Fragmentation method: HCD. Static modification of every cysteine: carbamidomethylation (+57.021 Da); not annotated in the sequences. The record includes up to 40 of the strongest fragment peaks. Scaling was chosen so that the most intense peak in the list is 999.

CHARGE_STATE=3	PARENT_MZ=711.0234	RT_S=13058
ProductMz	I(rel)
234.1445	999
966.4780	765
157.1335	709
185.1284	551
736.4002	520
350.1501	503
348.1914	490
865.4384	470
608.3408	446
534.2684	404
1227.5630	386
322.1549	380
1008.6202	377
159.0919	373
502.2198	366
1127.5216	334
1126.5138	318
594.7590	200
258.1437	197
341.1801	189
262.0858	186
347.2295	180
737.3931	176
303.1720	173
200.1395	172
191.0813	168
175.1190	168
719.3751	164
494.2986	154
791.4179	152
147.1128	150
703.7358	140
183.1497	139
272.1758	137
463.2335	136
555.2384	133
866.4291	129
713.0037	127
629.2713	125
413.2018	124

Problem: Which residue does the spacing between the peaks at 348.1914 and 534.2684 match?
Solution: The separation is 186.0770, consistent with tryptophan (W) at residue mass 186.0793.

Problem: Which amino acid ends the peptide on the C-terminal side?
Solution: K (lysine).

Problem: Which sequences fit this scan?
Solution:
- ALYWLSGLTCTEQNFISK - near certain, 99%

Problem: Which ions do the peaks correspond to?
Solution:
234.1445 → y2
966.4780 → y8
157.1335 → a2
185.1284 → b2
736.4002 → y6
350.1501 → int. YW
348.1914 → b3
865.4384 → y7
608.3408 → y5
534.2684 → b4
1227.5630 → y10
322.1549 → int. YW-CO
159.0919 → imm(W)
1127.5216 → y9 isotope
1126.5138 → y9
258.1437 → int. LSG
262.0858 → int. TC
347.2295 → y3
719.3751 → y6-NH3
494.2986 → y4
791.4179 → b7
147.1128 → y1
463.2335 → int. LYW

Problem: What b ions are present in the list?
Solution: b2, b3, b4 and b7.

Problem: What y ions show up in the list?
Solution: y1, y2, y3, y4, y5, y6, y7, y8, y9 and y10.

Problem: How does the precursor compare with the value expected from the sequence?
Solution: Taking 711.0225 as the calculated m/z, the error equals +1.3 ppm.

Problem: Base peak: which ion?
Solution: Peak m/z 234.1445 -> y2: the last 2 residues (SK), charge 1+.